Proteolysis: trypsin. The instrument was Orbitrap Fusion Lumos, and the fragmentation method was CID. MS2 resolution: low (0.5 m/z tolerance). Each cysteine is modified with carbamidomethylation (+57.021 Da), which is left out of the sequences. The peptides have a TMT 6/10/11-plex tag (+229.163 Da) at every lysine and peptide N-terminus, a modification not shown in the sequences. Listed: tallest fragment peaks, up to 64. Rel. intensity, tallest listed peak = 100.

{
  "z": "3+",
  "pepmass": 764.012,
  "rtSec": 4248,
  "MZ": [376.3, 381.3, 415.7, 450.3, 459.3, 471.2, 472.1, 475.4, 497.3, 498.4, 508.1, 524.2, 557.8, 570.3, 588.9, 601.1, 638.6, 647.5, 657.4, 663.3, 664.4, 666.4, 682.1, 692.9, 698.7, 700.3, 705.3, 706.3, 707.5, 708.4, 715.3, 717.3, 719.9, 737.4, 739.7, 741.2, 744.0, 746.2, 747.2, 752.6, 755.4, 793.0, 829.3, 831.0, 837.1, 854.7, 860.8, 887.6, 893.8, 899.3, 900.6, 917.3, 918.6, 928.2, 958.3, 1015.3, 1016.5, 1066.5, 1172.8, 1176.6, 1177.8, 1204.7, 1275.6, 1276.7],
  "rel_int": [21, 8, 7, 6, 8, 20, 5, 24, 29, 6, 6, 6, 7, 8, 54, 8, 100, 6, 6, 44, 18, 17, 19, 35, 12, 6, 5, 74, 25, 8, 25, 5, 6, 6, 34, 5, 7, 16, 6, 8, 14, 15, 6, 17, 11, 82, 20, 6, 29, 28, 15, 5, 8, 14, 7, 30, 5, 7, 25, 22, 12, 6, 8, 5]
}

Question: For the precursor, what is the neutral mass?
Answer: Mass (neutral) 2289.014 Da, computed as (m/z − 1.00728) × 3.

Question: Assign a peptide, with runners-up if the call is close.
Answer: ISYIPDEEVSS[+79.9663]PS[+79.9663]PPQR
Probability: 0.98

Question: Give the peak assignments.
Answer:
mz,ion
381.3,y6++
415.7,y7-H3PO4++
459.3,y8-H3PO4++
497.3,y4
498.4,y4 isotope
508.1,y8++
557.8,y9++
588.9,b8++
638.6,b9++
663.3,y6-H3PO4
664.4,y6-H3PO4 isotope
682.1,b10++
706.3,b4
707.5,b4 isotope
793.0,y13++
918.6,b6
928.2,y7
1015.3,y8
1176.6,b8
1177.8,b8 isotope
1275.6,b9
1276.7,b9 isotope

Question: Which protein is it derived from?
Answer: Insulin-like growth factor 2 mRNA-binding protein 2 (IGF2BP2, Q9Y6M1), residues 152 to 168.

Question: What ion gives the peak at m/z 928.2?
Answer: The signal at m/z 928.2 is annotated y7: the last 7 residues (SPSPPQR), charge 1+.